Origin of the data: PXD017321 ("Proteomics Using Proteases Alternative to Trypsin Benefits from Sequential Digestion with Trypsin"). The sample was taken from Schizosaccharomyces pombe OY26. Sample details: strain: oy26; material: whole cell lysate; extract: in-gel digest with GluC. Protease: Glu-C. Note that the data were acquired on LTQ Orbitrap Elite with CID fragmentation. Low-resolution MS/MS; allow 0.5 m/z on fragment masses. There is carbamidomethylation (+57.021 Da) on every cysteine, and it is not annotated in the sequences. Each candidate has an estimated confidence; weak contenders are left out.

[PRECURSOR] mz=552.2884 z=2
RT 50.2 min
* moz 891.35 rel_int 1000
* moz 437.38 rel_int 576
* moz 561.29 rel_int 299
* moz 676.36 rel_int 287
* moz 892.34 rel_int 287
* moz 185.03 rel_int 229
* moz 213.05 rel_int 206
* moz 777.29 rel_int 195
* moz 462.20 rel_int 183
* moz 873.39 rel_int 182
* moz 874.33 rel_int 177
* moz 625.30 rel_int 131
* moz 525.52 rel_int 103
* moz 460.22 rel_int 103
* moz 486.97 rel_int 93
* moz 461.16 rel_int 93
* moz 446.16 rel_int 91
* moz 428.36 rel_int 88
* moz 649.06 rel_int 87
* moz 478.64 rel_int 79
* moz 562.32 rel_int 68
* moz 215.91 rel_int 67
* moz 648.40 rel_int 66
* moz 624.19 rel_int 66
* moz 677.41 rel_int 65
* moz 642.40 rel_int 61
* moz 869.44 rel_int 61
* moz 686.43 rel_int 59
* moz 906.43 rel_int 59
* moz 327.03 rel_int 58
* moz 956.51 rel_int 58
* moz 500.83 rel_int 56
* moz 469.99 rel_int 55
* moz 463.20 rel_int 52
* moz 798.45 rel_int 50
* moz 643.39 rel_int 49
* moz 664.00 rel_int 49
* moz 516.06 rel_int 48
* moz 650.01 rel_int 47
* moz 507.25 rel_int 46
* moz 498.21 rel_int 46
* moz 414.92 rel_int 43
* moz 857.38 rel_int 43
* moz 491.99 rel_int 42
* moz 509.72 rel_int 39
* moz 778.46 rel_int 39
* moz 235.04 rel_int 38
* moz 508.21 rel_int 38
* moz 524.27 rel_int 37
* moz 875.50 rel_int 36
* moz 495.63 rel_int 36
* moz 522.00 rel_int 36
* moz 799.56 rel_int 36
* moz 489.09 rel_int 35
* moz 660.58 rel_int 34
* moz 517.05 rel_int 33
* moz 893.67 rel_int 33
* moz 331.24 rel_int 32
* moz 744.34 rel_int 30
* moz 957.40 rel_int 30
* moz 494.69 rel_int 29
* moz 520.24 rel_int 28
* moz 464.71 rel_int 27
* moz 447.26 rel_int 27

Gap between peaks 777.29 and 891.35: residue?
With a residue mass of 114.04, asparagine (N) matches the gap of 114.06.

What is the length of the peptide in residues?
10 residues long.

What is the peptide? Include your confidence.
LVNTDVRASE
Match confidence: 99%

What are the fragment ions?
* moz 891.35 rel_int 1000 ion y8
* moz 437.38 rel_int 576 ion y8-H2O++
* moz 561.29 rel_int 299 ion y5
* moz 676.36 rel_int 287 ion y6
* moz 892.34 rel_int 287 ion y8 isotope
* moz 185.03 rel_int 229 ion a2
* moz 213.05 rel_int 206 ion b2
* moz 777.29 rel_int 195 ion y7
* moz 462.20 rel_int 183 ion y4
* moz 873.39 rel_int 182 ion y8-H2O
* moz 874.33 rel_int 177 ion unassigned
* moz 625.30 rel_int 131 ion b6-NH3
* moz 525.52 rel_int 103 ion unassigned
* moz 460.22 rel_int 103 ion unassigned
* moz 486.97 rel_int 93 ion y9-H2O++
* moz 461.16 rel_int 93 ion unassigned
* moz 446.16 rel_int 91 ion y8++
* moz 428.36 rel_int 88 ion b4
* moz 649.06 rel_int 87 ion unassigned
* moz 478.64 rel_int 79 ion unassigned
* moz 562.32 rel_int 68 ion y5 isotope
* moz 215.91 rel_int 67 ion unassigned
* moz 648.40 rel_int 66 ion unassigned
* moz 624.19 rel_int 66 ion unassigned
* moz 677.41 rel_int 65 ion y6 isotope
* moz 642.40 rel_int 61 ion b6
* moz 869.44 rel_int 61 ion b8
* moz 686.43 rel_int 59 ion unassigned
* moz 906.43 rel_int 59 ion unassigned
* moz 327.03 rel_int 58 ion b3
* moz 956.51 rel_int 58 ion b9
* moz 500.83 rel_int 56 ion unassigned
* moz 469.99 rel_int 55 ion unassigned
* moz 463.20 rel_int 52 ion y4 isotope
* moz 798.45 rel_int 50 ion b7
* moz 643.39 rel_int 49 ion unassigned
* moz 664.00 rel_int 49 ion unassigned
* moz 516.06 rel_int 48 ion unassigned
* moz 650.01 rel_int 47 ion unassigned
* moz 507.25 rel_int 46 ion unassigned
* moz 498.21 rel_int 46 ion unassigned
* moz 414.92 rel_int 43 ion unassigned
* moz 857.38 rel_int 43 ion unassigned
* moz 491.99 rel_int 42 ion unassigned
* moz 509.72 rel_int 39 ion unassigned
* moz 778.46 rel_int 39 ion y7 isotope
* moz 235.04 rel_int 38 ion y2
* moz 508.21 rel_int 38 ion unassigned
* moz 524.27 rel_int 37 ion unassigned
* moz 875.50 rel_int 36 ion unassigned
* moz 495.63 rel_int 36 ion unassigned
* moz 522.00 rel_int 36 ion unassigned
* moz 799.56 rel_int 36 ion unassigned
* moz 489.09 rel_int 35 ion unassigned
* moz 660.58 rel_int 34 ion unassigned
* moz 517.05 rel_int 33 ion unassigned
* moz 893.67 rel_int 33 ion unassigned
* moz 331.24 rel_int 32 ion unassigned
* moz 744.34 rel_int 30 ion unassigned
* moz 957.40 rel_int 30 ion b9 isotope
* moz 494.69 rel_int 29 ion unassigned
* moz 520.24 rel_int 28 ion unassigned
* moz 464.71 rel_int 27 ion unassigned
* moz 447.26 rel_int 27 ion unassigned

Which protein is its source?
Phosphoacetylglucosamine mutase 1 (SPAC13C5.05c, Q09687), residues 223 to 232.

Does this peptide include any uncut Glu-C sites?
Zero.

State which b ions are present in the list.
b2, b3, b4, b6, b7, b8 and b9.

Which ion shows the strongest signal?
Ion: y8. m/z: 891.35. Corresponds to the last 8 residues (NTDVRASE), charge 1+.